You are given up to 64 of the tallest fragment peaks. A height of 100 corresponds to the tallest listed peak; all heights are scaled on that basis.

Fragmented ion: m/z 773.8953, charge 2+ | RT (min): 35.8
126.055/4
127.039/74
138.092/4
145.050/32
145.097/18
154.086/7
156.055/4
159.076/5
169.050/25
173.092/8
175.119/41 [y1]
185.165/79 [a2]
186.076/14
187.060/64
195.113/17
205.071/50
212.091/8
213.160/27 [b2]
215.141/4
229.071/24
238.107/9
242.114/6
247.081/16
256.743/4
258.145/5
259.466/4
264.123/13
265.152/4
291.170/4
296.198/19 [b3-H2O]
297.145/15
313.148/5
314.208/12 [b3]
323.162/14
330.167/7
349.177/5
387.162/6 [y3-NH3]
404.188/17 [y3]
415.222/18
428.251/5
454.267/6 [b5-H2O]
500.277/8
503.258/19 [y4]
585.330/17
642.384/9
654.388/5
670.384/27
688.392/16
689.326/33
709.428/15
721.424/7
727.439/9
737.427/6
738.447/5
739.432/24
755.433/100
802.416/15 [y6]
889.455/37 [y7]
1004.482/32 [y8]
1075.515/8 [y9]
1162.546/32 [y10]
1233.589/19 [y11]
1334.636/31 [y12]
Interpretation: VITASADSIWVNDR 0.99
Precursor mass error: -1.7 ppm
Matched intensity: 34%
Cleavages seen: 10 of 13
Protein match: Glycosyl hydrolase, putative (AFUA_2G00680, Q4WIT8)
Residues: 326-339
Order not shown by the fragments: V1-I2, I9-W10, N12-D13

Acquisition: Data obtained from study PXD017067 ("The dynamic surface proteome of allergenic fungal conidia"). Sample conditions: material: resting conidia. Proteolysis: trypsin. Acquisition was done on Q Exactive.